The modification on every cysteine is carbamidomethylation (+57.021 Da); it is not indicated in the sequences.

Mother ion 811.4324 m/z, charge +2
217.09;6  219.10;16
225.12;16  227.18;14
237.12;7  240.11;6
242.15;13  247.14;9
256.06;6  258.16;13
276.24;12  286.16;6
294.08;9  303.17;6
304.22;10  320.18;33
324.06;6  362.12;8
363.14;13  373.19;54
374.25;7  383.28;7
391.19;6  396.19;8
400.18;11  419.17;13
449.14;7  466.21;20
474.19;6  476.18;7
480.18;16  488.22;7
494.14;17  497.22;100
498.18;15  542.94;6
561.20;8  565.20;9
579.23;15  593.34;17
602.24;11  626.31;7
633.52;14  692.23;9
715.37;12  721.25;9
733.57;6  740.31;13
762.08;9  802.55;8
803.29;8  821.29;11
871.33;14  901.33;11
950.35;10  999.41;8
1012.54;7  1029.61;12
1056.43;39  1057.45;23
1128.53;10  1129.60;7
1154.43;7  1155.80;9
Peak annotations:
  242.15 a3
  258.16 y2-H2O
  276.24 y2
  373.19 y3
  374.25 y3+i
  466.21 a5
  476.18 b5-H2O
  488.22 y4
  494.14 b5
  565.20 a6 or y10^2
  593.34 b6
  602.24 y5
  633.52 y11^2
  715.37 y6
  721.25 b7
  733.57 y13^2
  762.08 y14^2
  802.55 prec-H2O^2
  901.33 y8
  1012.54 y9-NH3
  1029.61 y9
  1128.53 y10
  1129.60 y10+i
Candidate: VGLSHVQSVLNDPEK (firm)
Modified residues: none
Molecular formula: C70H116N20O24
Theoretical neutral mass: 1620.8471 Da
Precursor mass error: +1.9 ppm
Bond coverage: 11 of 14
Measured neutral mass: 1620.850 Da
Stretches of unproven order: L3-S4, S8-V9, E14-K15

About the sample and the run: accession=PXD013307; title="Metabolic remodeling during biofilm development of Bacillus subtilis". Sample origin: Bacillus subtilis subsp. subtilis NCIB 3610 = ATCC 6051 = DSM 10. The sample: strain: NCIB 3610; material: pellicle biofilm cells; time: 32 h. Proteins were cut into peptides with trypsin. Peptide fragmentation: HCD. Fragment tolerance: 0.5 m/z.